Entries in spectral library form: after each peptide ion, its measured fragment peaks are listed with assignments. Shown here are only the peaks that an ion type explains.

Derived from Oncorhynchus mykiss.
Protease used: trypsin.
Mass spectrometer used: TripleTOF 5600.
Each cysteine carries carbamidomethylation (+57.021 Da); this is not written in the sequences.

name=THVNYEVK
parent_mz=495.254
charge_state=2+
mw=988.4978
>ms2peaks
239.11 54 "b2"
246.18 15 "y2"
434.21 15 "b4-H2O"
444.73 39 "y7^2"
486.75 21 "parent-NH3^2"
538.28 9 "y4"
615.29 24 "b5"
652.34 64 "y5"
744.32 40 "b6"
751.39 100 "y6"
//
Posterior probability: 99%

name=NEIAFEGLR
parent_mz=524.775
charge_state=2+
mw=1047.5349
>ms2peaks
216.10 27 "a2"
226.08 17 "b2-H2O"
244.09 44 "b2"
329.18 7 "a3"
345.23 17 "y3"
357.17 22 "b3"
474.27 12 "y4"
621.34 34 "y5"
692.38 100 "y6"
805.46 85 "y7"
1048.54 11 "parent"
//
Posterior probability: 99%

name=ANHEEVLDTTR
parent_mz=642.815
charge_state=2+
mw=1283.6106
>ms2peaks
276.17 16 "y2"
305.14 31 "b3-H2O"
323.15 32 "b3"
377.21 90 "y3"
492.24 21 "y4"
581.23 37 "b5"
633.82 21 "parent-H2O^2"
704.40 21 "y6"
833.44 100 "y7"
944.46 11 "y8-H2O"
962.48 68 "y8"
1099.54 42 "y9"
//
Posterior probability: 99%